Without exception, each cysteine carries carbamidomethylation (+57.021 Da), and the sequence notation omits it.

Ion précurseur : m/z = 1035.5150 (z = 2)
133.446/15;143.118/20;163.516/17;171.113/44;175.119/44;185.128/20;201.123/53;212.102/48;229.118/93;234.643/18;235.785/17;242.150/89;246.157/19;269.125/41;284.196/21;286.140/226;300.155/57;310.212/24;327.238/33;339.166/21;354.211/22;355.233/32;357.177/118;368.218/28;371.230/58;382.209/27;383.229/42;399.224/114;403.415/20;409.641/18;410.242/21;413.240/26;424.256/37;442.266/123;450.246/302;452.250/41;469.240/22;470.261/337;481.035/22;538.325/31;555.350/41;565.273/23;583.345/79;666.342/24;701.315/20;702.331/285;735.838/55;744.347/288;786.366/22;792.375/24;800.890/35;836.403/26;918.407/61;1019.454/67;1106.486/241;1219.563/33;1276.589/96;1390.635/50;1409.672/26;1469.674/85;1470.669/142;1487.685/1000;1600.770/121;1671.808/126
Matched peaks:
143.12: int(IG-28)
171.11: int(IG)
175.12: y1
185.13: int(IA)
201.12: a2
212.10: int(PN)
229.12: b2
242.15: int(GIA)
246.16: y2
269.13: int(PNG)
284.20: int(IGI)
286.14: b3
355.23: int(IGIA)
371.23: a4
382.21: int(LPNG)
399.22: b4
442.27: a5
450.25: y4
452.25: b5-18
469.24: int(PNGIS)
470.26: b5
555.35: a6
565.27: y5
583.35: b6
702.33: y6
735.84: y14-17(2+)
744.35: y14(2+)
792.38: y15-17(2+)
800.89: y15(2+)
836.40: y16(2+)
918.41: y8
1019.45: y9
1106.49: y10
1219.56: y11
1276.59: y12
1390.64: y13
1469.67: y14-18
1470.67: y14-17
1487.69: y14
1600.77: y15
1671.81: y16
Shortlist:
* DIGIALPNGISTTDHDGFAR, 0.99
Chemical formula: C89H140N26O31; Calculated mass: 2069.0178 Da; Precursor mass error: -1.1 ppm; Intensity explained: 87%; Bonds covered: 16 of 19; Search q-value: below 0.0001; Precursor neutral mass: 2069.015 Da

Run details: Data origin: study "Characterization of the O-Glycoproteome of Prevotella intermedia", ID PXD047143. Sampled organism(s): Prevotella intermedia ATCC 25611 = DSM 20706. Conditions of this sample: strain: ATCC 25611. The digestion used trypsin. The measurements were made on Orbitrap Fusion Lumos.